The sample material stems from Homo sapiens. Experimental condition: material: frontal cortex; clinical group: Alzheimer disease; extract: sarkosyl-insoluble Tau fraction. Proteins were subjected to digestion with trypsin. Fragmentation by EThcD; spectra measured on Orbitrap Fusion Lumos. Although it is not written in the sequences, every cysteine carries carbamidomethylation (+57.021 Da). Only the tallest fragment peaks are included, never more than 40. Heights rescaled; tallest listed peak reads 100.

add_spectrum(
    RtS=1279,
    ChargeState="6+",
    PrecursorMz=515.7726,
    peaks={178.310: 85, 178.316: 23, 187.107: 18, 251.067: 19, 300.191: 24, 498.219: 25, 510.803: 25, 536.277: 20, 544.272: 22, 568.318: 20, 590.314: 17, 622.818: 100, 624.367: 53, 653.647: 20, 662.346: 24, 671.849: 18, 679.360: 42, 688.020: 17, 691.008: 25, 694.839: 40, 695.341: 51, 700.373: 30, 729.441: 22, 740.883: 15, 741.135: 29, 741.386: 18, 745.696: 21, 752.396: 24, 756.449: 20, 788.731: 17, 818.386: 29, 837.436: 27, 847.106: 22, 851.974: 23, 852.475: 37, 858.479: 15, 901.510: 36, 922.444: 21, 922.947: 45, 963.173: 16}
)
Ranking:
1. TSLPHFHHPETSRPDSNIYKKPPIYK - 90%
PTMs: none | Elemental formula: C142H213N39O39 | Calculated monoisotopic mass: 3088.5883 Da | Bond coverage: 8 of 25 | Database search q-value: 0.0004 | Protein: Dematin (DMTN, Q08495) | Species: Homo sapiens | Observed mass: 3088.592 Da
Marked peaks: z8 2+ (510.80); b5 (536.28); z14 3+ (568.32); z10 2+ (624.37); y17 3+ (679.36); c18 3+ (691.01); c12 2+ (694.84); c12 2+ isotope (695.34); c6 (700.37); z6 (729.44); c7 (837.44); z14 2+ (851.97); z14 2+ isotope (852.48); c16 2+ (922.44); c16 2+ isotope (922.95)